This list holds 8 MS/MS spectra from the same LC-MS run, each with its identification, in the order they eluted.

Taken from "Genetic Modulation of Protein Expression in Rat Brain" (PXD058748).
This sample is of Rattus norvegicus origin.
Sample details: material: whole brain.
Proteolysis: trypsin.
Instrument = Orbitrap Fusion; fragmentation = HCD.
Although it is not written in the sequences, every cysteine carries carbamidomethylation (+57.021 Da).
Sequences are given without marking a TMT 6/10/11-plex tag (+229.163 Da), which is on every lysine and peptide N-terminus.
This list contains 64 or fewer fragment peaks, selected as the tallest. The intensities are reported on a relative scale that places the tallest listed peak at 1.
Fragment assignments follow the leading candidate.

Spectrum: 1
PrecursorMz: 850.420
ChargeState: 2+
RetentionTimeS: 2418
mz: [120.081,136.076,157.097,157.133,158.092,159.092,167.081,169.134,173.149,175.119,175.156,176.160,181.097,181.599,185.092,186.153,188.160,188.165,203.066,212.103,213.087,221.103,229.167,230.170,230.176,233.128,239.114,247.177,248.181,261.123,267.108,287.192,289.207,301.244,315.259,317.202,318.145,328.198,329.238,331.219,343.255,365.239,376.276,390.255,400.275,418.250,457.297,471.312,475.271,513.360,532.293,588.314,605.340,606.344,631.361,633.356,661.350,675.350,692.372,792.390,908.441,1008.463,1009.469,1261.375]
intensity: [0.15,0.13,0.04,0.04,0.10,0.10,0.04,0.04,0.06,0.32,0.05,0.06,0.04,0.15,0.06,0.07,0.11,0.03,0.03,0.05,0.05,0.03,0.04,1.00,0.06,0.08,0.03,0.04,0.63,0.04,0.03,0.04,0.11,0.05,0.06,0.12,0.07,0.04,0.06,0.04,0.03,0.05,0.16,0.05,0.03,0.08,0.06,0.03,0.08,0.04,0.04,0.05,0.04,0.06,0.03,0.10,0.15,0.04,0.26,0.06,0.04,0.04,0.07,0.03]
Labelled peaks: 136.08 is imm. Y; 158.09 is y1-NH3; 159.09 is imm. W; 175.12 is y1; 230.17 is intact tag; 289.21 is a1; 317.20 is b1; 318.15 is internal PYG; 328.20 is y3-NH3; 390.26 is a2; 418.25 is b2; 475.27 is b3; 588.31 is y5-NH3; 605.34 is y5; 633.36 is a4; 661.35 is b4; 675.35 is y6-NH3; 692.37 is y6; 792.39 is b5; 908.44 is y8; 1008.46 is b7
Interpretation: STGWMTDSPYGLR, 0.99
Molecular formula: C72[13C]4H115N18[15N]O23S
Measured neutral mass: 1698.825 Da
Stretches of unproven order: T6-D7, P9-L12

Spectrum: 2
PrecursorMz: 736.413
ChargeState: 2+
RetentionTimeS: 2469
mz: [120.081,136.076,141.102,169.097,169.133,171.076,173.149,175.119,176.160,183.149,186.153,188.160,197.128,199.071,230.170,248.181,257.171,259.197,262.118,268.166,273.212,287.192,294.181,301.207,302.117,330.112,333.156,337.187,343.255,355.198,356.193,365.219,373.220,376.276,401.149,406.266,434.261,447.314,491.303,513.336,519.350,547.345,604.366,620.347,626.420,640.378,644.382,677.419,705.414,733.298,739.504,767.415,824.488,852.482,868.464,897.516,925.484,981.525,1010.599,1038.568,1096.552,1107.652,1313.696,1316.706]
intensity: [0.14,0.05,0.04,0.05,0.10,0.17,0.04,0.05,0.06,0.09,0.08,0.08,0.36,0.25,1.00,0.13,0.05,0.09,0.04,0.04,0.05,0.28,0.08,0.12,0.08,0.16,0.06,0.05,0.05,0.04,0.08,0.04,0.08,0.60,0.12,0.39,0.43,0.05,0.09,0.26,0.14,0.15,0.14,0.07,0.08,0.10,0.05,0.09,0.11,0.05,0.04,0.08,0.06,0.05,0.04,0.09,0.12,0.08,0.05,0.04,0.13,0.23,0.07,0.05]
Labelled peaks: 120.08 is imm. F; 230.17 is intact tag; 259.20 is a1; 287.19 is b1; 376.28 is y1; 406.27 is a2; 434.26 is b2; 491.30 is y2; 519.35 is a3; 547.35 is b3; 604.37 is b4; 620.35 is y3; 677.42 is a5; 705.41 is b5; 767.42 is y4; 824.49 is a6; 852.48 is b6; 868.46 is y5; 925.48 is y6; 981.53 is b7; 1038.57 is y7; 1096.55 is b8
Interpretation: GFIGTFEDK, 0.99
Molecular formula: C63[13C]8H108N12[15N]2O19
Measured neutral mass: 1470.811 Da
Stretches of unproven order: none

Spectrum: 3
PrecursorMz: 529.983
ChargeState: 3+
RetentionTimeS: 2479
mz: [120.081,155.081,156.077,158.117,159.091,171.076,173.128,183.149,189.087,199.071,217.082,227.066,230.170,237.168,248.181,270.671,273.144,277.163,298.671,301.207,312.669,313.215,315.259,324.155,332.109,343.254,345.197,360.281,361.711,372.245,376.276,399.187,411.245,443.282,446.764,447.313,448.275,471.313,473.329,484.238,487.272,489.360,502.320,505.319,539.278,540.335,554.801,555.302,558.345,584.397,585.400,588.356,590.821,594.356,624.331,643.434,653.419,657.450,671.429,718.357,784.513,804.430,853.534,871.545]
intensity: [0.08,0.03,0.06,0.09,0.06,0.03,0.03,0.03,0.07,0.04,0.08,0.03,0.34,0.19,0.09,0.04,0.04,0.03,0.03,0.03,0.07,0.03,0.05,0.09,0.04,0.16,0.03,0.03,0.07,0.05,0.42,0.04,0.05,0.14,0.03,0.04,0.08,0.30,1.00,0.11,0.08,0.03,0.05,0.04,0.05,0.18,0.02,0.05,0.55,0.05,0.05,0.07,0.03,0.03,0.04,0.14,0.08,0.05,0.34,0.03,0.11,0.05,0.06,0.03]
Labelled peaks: 189.09 is internal SE-CO; 199.07 is internal SE-H2O; 217.08 is internal SE; 230.17 is intact tag; 237.17 is y2 2+; 315.26 is a1; 332.11 is internal SED; 343.25 is b1; 376.28 is y1; 471.31 is b2; 473.33 is y2; 540.34 is b3-H2O; 558.35 is b3; 588.36 is y3; 643.43 is a4; 653.42 is b4-H2O; 671.43 is b4; 784.51 is b5; 804.43 is y5; 853.53 is b6-H2O; 871.55 is b6
Interpretation: IQSILSEDPK, 0.99
Molecular formula: C65[13C]8H124N14[15N]2O22
Source protein: Serum paraoxonase/arylesterase 1 (Pon1, P55159)
Measured neutral mass: 1586.927 Da
Stretches of unproven order: none

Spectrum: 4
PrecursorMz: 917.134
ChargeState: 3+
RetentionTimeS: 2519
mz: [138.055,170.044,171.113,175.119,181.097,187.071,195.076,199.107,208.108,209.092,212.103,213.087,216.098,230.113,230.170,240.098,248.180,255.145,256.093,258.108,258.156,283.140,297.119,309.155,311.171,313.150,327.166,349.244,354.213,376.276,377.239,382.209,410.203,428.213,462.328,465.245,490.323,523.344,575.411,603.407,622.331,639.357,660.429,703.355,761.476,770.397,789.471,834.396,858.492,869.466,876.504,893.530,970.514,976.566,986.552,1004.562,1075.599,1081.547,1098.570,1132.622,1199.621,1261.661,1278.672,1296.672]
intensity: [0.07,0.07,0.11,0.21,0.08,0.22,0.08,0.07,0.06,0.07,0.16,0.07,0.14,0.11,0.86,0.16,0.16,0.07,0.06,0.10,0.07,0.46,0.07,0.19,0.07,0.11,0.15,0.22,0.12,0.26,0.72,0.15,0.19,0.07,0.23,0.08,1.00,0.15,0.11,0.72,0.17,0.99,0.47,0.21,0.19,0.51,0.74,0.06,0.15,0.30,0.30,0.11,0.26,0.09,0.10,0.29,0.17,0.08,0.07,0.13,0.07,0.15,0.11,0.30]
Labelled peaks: 171.11 is internal IG; 175.12 is y1; 181.10 is internal PT-H2O; 187.07 is internal GE; 199.11 is internal PT; 212.10 is internal TQ-H2O; 216.10 is internal SQ; 230.11 is internal TQ; 230.17 is intact tag; 240.10 is internal EQ-H2O; 258.11 is internal EQ; 258.16 is y2-CH4SO; 283.14 is internal PGQ; 309.16 is internal QPT-H2O; 327.17 is internal QPT; 349.24 is a1; 377.24 is b1; 382.21 is internal PGQV; 428.21 is internal PTQT; 462.33 is a2; 490.32 is b2; 575.41 is a3; 603.41 is b3; 639.36 is y6-CH4SO; 660.43 is b4; 703.36 is y6; 761.48 is a5; 770.40 is y7-CH4SO; 789.47 is b5; 834.40 is y7; 858.49 is b6-H2O; 869.47 is y8-CH4SO; 876.50 is b6; 970.51 is y9-CH4SO; 976.57 is a7; 986.55 is b7-H2O; 1004.56 is b7; 1075.60 is b8; 1098.57 is y10-CH4SO; 1132.62 is b9; 1199.62 is y11-CH4SO; 1261.66 is b10; 1296.67 is y12-CH4SO
Interpretation: FIIGESQAGEQPTQTVMPGQVM[+15.9949]R, 0.95
Molecular formula: C115[13C]4H194N31[15N]O38S2
Source protein: Gephyrin (Gphn, Q03555)
Measured neutral mass: 2748.380 Da
Stretches of unproven order: Q11-V16, P18-M22

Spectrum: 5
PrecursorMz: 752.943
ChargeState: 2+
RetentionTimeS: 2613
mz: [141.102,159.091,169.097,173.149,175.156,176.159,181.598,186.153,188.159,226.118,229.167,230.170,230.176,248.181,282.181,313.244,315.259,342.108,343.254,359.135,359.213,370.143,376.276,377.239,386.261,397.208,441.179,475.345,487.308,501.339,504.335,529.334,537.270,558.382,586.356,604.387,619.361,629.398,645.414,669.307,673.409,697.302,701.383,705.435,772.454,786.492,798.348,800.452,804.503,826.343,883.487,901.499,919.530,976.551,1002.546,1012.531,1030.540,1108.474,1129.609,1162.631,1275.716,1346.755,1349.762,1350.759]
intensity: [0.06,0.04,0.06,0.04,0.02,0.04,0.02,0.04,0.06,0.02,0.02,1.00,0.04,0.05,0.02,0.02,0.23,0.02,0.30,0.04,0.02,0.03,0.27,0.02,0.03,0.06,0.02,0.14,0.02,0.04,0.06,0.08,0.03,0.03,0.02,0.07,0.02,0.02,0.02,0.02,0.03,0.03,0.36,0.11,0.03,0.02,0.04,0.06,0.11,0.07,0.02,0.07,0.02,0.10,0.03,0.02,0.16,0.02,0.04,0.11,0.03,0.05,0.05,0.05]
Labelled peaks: 159.09 is imm. W; 230.17 is intact tag; 315.26 is a1; 343.25 is b1; 359.14 is internal WGD; 376.28 is y1; 475.35 is y2; 501.34 is a2; 529.33 is b2; 586.36 is b3; 604.39 is y3; 701.38 is b4; 705.44 is y4; 772.45 is a5; 786.49 is y5-H2O; 800.45 is b5; 804.50 is y5; 883.49 is b6-H2O; 901.50 is b6; 919.53 is y6; 976.55 is y7; 1002.55 is a7; 1012.53 is b7-H2O; 1030.54 is b7; 1129.61 is b8; 1162.63 is y8
Interpretation: LWGDVTEVK, 0.99
Molecular formula: C64[13C]8H115N13[15N]2O19
Measured neutral mass: 1503.871 Da
Stretches of unproven order: none

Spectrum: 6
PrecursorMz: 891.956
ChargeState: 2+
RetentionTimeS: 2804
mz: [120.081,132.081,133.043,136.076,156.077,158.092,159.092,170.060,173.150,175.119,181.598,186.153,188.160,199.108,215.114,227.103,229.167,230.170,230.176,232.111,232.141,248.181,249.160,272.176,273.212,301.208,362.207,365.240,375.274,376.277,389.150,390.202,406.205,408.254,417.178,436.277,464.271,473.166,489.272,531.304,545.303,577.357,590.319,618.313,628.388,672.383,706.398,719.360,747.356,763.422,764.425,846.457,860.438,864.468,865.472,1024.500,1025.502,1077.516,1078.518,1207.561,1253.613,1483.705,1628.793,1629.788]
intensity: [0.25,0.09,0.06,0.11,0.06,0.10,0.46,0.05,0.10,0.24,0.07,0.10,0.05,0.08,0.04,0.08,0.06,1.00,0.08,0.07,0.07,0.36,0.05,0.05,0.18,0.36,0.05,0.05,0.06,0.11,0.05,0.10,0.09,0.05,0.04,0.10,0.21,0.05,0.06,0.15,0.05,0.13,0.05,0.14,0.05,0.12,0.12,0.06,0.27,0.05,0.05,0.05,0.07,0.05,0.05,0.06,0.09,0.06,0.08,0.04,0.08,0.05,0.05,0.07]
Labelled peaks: 133.04 is imm. C(cam); 136.08 is imm. Y; 158.09 is y1-NH3; 159.09 is imm. W; 175.12 is y1; 215.11 is y2-NH3; 230.17 is intact tag; 232.14 is y2; 273.21 is a1; 301.21 is b1; 389.15 is internal CVE; 436.28 is a2; 464.27 is b2; 531.30 is y4; 577.36 is b3; 706.40 is b4; 763.42 is b5; 846.46 is b6-H2O; 864.47 is b6; 865.47 is b6 iso1; 1024.50 is b7; 1077.52 is y9
Interpretation: AYLEGTCVEWLGR, 0.99
Molecular formula: C77[13C]4H124N19[15N]O23S
Measured neutral mass: 1781.897 Da
Stretches of unproven order: V8-E9, W10-L11

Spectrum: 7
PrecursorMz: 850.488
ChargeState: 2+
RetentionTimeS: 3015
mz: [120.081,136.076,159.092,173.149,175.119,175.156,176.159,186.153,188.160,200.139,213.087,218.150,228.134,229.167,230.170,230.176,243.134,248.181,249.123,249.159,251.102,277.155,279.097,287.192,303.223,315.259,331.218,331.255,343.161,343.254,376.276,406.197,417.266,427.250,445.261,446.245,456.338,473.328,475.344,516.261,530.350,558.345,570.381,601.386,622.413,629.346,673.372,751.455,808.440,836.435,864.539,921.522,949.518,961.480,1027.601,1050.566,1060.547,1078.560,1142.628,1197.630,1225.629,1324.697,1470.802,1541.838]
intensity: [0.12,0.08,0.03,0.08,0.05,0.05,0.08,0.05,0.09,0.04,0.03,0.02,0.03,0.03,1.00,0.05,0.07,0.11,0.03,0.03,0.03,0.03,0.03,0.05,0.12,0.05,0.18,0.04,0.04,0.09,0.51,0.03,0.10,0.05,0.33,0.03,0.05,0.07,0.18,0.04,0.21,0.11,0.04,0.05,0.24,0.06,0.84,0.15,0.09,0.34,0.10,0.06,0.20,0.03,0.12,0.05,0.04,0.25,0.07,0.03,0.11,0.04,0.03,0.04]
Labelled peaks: 120.08 is imm. F; 136.08 is imm. Y; 200.14 is internal NI-CO; 228.13 is internal NI; 230.17 is intact tag; 243.13 is internal LE; 249.16 is internal YL-CO; 251.10 is internal DY-CO; 277.16 is internal YL; 279.10 is internal DY; 303.22 is a1; 331.22 is b1; 343.16 is internal NID; 376.28 is y1; 406.20 is internal YLE; 417.27 is a2; 427.25 is b2-H2O; 445.26 is b2; 475.34 is y2; 530.35 is a3; 558.35 is b3; 622.41 is y3; 673.37 is b4; 751.46 is y4; 808.44 is a5; 836.44 is b5; 864.54 is y5; 921.52 is a6; 949.52 is b6; 1027.60 is y6; 1050.57 is a7; 1060.55 is b7-H2O; 1078.56 is b7; 1142.63 is y7; 1197.63 is a8; 1225.63 is b8; 1324.70 is b9
Interpretation: TNIDYLEFVK, 0.99
Molecular formula: C74[13C]8H128N14[15N]2O22
Source protein: Cysteine protease (Atg4c, F1M3M0)
Measured neutral mass: 1698.961 Da
Stretches of unproven order: none

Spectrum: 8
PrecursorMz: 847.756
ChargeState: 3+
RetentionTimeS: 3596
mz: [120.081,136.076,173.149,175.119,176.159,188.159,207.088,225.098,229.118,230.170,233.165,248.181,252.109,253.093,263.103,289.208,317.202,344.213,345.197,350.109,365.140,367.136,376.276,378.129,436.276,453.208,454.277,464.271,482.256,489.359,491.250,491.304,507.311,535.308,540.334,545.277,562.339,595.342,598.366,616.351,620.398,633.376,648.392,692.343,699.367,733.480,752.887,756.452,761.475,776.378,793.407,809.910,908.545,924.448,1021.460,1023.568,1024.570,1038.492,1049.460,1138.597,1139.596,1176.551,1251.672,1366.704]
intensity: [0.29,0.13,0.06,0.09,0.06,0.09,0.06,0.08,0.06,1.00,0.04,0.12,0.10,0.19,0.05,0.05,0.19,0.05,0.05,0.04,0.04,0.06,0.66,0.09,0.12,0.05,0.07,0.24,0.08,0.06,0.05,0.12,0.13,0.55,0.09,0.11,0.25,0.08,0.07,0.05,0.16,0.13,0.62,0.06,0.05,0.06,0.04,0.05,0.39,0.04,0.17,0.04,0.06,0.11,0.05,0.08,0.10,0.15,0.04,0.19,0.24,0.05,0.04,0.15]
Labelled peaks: 120.08 is imm. F; 225.10 is internal DH-CO; 229.12 is internal DI; 230.17 is intact tag; 252.11 is internal HN; 253.09 is internal DH; 263.10 is internal FD; 289.21 is a1; 317.20 is b1; 367.14 is internal DHN; 376.28 is y1; 378.13 is internal FDD; 436.28 is a2; 464.27 is b2; 491.30 is y2; 507.31 is a3; 535.31 is b3; 562.34 is y3; 616.35 is y4-NH3; 620.40 is a4; 633.38 is y4; 648.39 is b4; 733.48 is a5; 761.48 is b5; 776.38 is y5-NH3; 793.41 is y5; 908.55 is b6; 924.45 is y6; 1021.46 is y7-NH3; 1023.57 is b7; 1024.57 is b7 iso1; 1038.49 is y7; 1138.60 is b8; 1139.60 is b8 iso1; 1251.67 is b9; 1366.70 is b10
Interpretation: SFALLFDDIDHNMCAADK, 0.99
Molecular formula: C106[13C]8H175N25[15N]2O34S2
Measured neutral mass: 2540.246 Da
Stretches of unproven order: none